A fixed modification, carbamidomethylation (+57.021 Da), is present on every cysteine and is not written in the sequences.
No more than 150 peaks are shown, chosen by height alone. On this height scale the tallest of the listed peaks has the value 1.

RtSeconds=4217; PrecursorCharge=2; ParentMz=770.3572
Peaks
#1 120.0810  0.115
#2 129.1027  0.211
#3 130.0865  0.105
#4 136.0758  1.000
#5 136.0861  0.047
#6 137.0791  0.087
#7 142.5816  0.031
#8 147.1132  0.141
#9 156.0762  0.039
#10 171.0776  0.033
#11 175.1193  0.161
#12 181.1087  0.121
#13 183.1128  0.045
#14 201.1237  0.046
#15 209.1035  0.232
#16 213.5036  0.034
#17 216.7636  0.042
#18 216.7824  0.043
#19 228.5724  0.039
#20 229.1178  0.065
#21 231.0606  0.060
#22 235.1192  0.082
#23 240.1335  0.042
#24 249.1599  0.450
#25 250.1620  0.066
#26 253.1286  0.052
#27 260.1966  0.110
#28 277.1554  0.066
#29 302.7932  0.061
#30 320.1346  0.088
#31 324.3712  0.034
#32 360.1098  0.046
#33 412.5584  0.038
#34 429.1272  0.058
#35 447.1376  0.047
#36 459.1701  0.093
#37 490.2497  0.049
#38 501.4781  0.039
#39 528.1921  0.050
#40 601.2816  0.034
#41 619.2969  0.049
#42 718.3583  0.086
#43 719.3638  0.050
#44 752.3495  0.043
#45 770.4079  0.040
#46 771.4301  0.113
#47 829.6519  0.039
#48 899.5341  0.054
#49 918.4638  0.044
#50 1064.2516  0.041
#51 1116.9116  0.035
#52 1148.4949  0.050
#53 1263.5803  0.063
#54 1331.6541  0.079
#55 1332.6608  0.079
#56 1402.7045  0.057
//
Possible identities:
1. YLDDDTVVEDDIK | 0.99
Modified residues: none | Calculated mass: 1538.6988 Da | Mass error: +0.7 ppm | Share of listed intensity explained: 58% | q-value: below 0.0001 | Source protein: Aconitate hydratase (acnA, B4EW11) | Protein positions: 52-64 | Organism: Proteus mirabilis | Precursor neutral mass: 1538.700 Da | Order not fixed by the main ion series: Y1-L2, T6-V7
Ion assignments:
129.1027	y1-H2O
130.0865	y1-NH3
136.0758	Y immonium
137.0791	Y immonium+i
147.1132	y1
183.1128	int TV-H2O
201.1237	int TV
229.1178	int LD
231.0606	int DD
249.1599	a2
250.1620	a2+i
260.1966	y2
277.1554	b2
447.1376	int DDDT
459.1701	int LDDD
490.2497	y4
601.2816	y5-H2O
619.2969	y5
718.3583	y6
719.3638	y6+i
918.4638	y8
1263.5803	y11

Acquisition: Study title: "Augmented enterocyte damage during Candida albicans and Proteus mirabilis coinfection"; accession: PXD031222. Species listed for the study: Candida albicans and Proteus mirabilis HI4320. Proteolysis was carried out with trypsin. Acquired on Q Exactive HF.